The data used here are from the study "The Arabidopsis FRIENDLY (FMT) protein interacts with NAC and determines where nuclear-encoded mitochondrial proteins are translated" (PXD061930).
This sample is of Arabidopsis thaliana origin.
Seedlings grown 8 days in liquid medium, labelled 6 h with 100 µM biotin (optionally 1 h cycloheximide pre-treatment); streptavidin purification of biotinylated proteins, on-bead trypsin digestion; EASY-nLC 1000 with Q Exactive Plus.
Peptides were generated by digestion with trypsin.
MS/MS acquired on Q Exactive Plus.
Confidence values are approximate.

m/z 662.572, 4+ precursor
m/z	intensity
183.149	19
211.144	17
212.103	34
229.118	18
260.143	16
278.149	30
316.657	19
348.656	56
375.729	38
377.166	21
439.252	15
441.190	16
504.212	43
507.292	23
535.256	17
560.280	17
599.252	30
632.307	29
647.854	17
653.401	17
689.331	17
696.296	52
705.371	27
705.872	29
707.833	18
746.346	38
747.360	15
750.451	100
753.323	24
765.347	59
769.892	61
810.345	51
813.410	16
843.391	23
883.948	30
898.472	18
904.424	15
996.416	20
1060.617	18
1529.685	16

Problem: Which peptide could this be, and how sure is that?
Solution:
1) MKEDPELKPILDEIDAGGPSAM(ox)M(ox)K: 99%

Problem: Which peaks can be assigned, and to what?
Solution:
* 183.15 = int. PI-CO
* 211.14 = int. PI
* 212.10 = int. GGP
* 229.12 = int. LD
* 260.14 = b2
* 316.66 = y6-CH4SO 2+
* 348.66 = y6 2+
* 377.17 = y7 2+
* 439.25 = int. PILD
* 504.21 = b4
* 535.26 = y5-CH4SO
* 599.25 = y5
* 632.31 = y6-CH4SO
* 647.85 = b11 2+
* 689.33 = y7-CH4SO
* 705.37 = b12 2+
* 705.87 = b12 2+ M+1
* 746.35 = y8-CH4SO
* 753.32 = y7
* 769.89 = b13 2+
* 810.35 = y8
* 843.39 = b7
* 883.95 = b15 2+
* 996.42 = y10

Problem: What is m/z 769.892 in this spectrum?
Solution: m/z 769.892 is assigned as b13 2+, that is, the first 13 residues (MKEDPELKPILDE), charge 2+.